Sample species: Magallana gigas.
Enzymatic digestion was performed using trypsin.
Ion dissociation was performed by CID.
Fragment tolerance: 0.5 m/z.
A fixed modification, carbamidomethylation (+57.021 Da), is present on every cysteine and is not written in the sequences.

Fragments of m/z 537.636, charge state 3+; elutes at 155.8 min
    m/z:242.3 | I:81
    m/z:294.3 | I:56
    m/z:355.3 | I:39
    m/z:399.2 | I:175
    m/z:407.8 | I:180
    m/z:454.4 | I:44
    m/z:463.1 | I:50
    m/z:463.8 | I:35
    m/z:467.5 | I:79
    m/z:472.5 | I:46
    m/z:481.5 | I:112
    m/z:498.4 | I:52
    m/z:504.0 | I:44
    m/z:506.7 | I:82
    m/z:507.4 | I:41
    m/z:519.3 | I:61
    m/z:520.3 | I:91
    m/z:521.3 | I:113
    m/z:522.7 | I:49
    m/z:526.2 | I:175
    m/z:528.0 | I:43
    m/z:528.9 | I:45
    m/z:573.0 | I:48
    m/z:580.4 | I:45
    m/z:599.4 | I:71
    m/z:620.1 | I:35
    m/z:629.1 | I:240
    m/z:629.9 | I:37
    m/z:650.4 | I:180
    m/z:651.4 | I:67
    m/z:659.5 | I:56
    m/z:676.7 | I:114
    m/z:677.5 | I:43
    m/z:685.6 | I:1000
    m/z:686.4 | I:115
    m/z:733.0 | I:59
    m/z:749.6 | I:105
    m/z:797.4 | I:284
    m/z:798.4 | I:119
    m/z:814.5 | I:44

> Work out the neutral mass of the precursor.
Neutral mass: 1609.886 Da; formula: (m/z − 1.00728) × 3.

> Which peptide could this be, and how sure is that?
LKLPFSQFENLFK
Certainty: 99%

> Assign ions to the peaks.
242.3: b2
294.3: y2
355.3: b3
407.8: b7(2+)
481.5: b8(2+)
506.7: y8(2+)
521.3: y4
580.4: y9(2+)
599.4: b5
629.1: y10(2+)
650.4: y5
651.4: y5 iso1
659.5: b11(2+)
685.6: y11(2+)
733.0: b12(2+)
749.6: y12(2+)
797.4: y6
798.4: y6 iso1
814.5: b7

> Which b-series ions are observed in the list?
b2, b3, b5, b7, b8, b11 and b12.

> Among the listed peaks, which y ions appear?
y2, y4, y5, y6, y8, y9, y10, y11 and y12.

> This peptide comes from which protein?
Heat shock 70 kDa protein 12B (CGI_10005614, K1PZL9), residues 375 to 387.

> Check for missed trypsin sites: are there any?
The peptide has 1, after K2.